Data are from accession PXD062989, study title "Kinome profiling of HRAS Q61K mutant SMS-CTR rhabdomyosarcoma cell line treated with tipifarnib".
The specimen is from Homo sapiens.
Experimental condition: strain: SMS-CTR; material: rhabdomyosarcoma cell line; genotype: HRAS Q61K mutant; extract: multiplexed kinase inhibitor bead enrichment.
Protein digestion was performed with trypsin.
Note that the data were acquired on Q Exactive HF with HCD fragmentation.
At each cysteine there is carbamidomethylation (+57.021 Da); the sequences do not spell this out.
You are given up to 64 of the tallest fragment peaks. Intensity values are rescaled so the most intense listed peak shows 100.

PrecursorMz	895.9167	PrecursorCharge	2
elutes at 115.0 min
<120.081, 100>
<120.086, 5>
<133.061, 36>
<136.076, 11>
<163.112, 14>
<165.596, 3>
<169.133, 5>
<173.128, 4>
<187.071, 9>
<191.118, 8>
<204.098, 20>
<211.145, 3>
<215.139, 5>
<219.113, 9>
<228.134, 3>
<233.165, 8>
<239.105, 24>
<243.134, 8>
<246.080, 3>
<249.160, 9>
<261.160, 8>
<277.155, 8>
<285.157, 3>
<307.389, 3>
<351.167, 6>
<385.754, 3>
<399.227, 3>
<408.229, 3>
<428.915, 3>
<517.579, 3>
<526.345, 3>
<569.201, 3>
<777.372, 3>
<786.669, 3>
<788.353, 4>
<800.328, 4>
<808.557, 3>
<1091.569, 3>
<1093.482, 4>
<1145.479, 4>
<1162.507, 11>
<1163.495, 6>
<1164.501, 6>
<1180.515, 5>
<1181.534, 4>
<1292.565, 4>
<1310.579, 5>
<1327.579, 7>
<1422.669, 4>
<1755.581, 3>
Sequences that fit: {"YLLGNNSSEDSFLFAN": "probable"}
Modified residues: none
Molecular formula: C80H115N19O28
Backbone bonds with an ion: 7 of 15
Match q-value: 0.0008
Taxon: Homo sapiens
Precursor neutral mass: 1789.819 Da
Order taken from the database: Y1-L2, L3-D10
Marked peaks:
  133.061 y1
  204.098 y2
  351.167 y3
  277.155 b2
  1093.482 b10
  1180.515 b11
  1327.579 b12
  187.071 y2-NH3
  1162.507 b11-H2O
  1163.495 b11-NH3
  249.160 a2
  191.118 internal FA-CO
  219.113 internal FA
  233.165 internal FL-CO
  261.160 internal FL
  285.157 internal LGN
  408.229 internal FLF
  120.081 immonium F
  136.076 immonium Y
  1164.501 b11-NH3 iso1